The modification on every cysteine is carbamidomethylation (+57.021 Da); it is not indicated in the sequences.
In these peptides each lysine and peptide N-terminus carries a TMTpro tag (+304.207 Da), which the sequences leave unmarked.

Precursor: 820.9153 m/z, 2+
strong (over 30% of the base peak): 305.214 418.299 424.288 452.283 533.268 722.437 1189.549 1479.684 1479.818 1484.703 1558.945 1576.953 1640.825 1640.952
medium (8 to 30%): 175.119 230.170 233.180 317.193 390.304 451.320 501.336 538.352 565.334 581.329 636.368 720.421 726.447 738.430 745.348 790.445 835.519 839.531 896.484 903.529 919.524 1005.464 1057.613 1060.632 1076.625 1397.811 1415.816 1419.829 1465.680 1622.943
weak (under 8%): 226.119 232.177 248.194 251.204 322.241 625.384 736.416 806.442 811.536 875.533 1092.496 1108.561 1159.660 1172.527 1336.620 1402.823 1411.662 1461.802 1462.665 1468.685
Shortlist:
  FPSPYPN(deam)SEAAR 99%
Calculated mass: 1639.8167 Da; Precursor error: -0.4 ppm; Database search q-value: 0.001; Source protein: Cytochrome c1, heme protein, mitochondrial (LOC103063702, A0A9F5JCQ7); Residues: 241-252; Stretches of unproven order: P4-Y5, P6-N7, S8-E9
Peaks accounted for:
mz,ion
175.12,y1
317.19,y3
533.27,y5
745.35,y7
1005.46,y9
1092.50,y10
1189.55,y11
452.28,b1
636.37,b3
896.48,b5
1108.56,b7
1172.53,y11-NH3
424.29,a1
1640.83,precursor
305.21,intact tag

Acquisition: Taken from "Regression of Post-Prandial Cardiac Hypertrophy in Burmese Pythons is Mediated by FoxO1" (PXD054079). Species of origin: Python bivittatus. Sample conditions: material: heart ventricle tissue; mixed: pooled feeding timepoints (TMT multiplex). The proteins had been digested by trypsin. Mass spectrometer used: Q Exactive HF-X. Fragment m/z values are singly charged equivalents where a charge could be assigned, and as recorded otherwise.